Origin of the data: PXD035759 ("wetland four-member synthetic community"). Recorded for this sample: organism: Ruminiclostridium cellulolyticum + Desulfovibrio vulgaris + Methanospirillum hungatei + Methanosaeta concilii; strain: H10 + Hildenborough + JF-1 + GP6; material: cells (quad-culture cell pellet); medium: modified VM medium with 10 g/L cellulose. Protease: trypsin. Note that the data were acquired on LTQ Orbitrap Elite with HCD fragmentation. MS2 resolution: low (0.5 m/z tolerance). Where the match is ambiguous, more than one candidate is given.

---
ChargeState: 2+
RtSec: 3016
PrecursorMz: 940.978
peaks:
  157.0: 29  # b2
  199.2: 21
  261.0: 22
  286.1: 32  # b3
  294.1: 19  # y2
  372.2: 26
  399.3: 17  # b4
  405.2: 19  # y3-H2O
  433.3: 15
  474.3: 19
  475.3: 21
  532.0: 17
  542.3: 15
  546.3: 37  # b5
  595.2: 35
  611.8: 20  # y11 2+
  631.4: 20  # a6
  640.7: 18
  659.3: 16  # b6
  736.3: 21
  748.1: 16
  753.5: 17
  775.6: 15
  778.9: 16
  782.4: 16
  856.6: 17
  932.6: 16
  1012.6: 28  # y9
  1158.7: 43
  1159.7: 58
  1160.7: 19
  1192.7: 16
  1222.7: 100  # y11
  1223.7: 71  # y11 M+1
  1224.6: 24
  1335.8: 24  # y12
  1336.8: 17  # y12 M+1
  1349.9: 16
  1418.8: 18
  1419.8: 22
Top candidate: GVEIM(ox)LPIGSM(ox)VAQEFK
Match confidence: very high
Monoisotopic mass: 1879.9424 Da
Explained intensity: 45%
Bonds covered: 7 of 16
Neutral mass: 1879.941 Da
Order taken from the database: G1-V2, P7-I8, G9-E15, F16-K17